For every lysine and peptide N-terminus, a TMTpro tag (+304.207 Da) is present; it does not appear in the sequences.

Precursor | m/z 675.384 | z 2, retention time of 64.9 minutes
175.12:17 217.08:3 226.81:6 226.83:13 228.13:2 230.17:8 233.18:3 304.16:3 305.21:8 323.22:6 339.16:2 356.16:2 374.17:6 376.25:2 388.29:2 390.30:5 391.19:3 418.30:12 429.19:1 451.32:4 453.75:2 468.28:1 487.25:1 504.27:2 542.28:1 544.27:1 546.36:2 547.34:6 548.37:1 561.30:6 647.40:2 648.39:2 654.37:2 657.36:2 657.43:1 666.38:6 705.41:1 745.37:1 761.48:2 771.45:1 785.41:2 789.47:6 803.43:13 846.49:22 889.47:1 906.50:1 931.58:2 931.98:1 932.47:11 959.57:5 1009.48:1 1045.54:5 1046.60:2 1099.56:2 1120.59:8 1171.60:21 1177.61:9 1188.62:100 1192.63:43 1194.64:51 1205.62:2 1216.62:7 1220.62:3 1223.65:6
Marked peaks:
- y1, 175.12
- y2, 304.16
- y3, 391.19
- y4, 504.27
- y5, 561.30
- y7, 803.43
- y8, 932.47
- b1, 418.30
- b2, 547.34
- b4, 789.47
- b5, 846.49
- b6, 959.57
- b7, 1046.60
- y3-NH3, 374.17
- y4-NH3, 487.25
- y5-NH3, 544.27
- y6-NH3, 657.36
- y7-H2O, 785.41
- b4-H2O, 771.45
- a1, 390.30
- a3, 648.39
- a4, 761.48
- a6, 931.58
- p-H2O 2+, 666.38
- internal EELG, 429.19
- tag ion, 305.21
Peptide matches:
1. LEELGISER (very high, 99%)
Intensity explained: 31% | Residues whose order the peaks leave open: E3-L4

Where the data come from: Enzyme used for proteolysis: trypsin. Acquisition was done on Orbitrap Fusion Lumos.